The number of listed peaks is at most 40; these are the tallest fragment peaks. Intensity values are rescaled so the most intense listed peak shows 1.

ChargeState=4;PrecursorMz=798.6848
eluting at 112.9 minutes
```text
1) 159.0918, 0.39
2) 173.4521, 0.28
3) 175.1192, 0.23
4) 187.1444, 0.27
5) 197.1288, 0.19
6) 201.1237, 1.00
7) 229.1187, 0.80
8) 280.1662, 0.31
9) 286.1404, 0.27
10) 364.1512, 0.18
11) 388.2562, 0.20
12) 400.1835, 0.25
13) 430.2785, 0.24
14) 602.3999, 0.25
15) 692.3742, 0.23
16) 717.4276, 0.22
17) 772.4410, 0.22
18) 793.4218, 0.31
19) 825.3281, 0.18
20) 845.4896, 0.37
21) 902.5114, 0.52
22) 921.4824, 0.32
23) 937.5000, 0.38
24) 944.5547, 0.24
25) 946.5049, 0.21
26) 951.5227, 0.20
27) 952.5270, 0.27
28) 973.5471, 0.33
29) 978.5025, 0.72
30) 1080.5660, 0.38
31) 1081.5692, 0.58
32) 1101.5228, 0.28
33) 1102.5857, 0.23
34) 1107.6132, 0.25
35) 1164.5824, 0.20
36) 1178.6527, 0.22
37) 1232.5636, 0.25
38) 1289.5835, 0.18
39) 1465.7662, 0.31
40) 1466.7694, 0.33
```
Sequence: KIGMTQIFEDGKFVPVTVVEAGPNFVLQK
Estimated probability: 0.90
Competing matches: none close
Modifications: none
Chemical formula: C148H235N35O41S
Calculated monoisotopic mass: 3190.7100 Da
Intensity explained: 22%
Species: Fusobacterium nucleatum
Assignments: {"388.2562": "y3", "772.4410": "b7", "845.4896": "y7", "902.5114": "y8", "937.5000": "b17-18^2", "946.5049": "b17^2", "973.5471": "y9", "1102.5857": "y10", "1466.7694": "y27-18^2"}

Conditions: Species of origin: Fusobacterium nucleatum subsp. nucleatum ATCC 23726. Gel band excision with in-gel trypsin digestion, or reduction/alkylation, acetone precipitation, Lys-C/trypsin digestion of total protein; nanoLC-MS/MS on Orbitrap Fusion ETD with EASY-nLC 1000; MaxQuant label-free quantification. The digesting enzyme was trypsin. Instrument: Orbitrap Fusion, HCD.